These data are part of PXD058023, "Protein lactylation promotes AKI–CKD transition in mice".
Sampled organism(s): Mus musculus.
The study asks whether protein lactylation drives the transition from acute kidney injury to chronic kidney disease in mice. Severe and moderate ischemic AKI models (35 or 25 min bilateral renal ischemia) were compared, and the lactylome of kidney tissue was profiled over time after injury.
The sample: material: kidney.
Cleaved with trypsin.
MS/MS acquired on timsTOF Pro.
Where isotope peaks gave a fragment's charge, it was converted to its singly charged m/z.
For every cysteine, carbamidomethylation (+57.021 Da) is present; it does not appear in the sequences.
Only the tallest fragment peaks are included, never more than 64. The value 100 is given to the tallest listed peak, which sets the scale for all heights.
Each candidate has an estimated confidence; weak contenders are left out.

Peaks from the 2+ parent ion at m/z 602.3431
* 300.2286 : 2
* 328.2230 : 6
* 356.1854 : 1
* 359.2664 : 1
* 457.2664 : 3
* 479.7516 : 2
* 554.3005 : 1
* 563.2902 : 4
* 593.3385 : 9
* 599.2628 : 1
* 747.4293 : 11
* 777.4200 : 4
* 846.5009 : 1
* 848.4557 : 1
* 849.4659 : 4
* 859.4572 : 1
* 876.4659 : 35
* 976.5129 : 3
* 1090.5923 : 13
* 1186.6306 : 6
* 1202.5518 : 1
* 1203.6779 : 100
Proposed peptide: LK(+86.04)ETAESVLK (prob. 40%)
Measured neutral mass: 1202.672 Da
Explained peaks:
y3 359.2664
y7 747.4293
y8 876.4659
y9 1090.5923
b2 328.2230
b3 457.2664
a2 300.2286
parent-H2O++ 593.3385
parent 1203.6779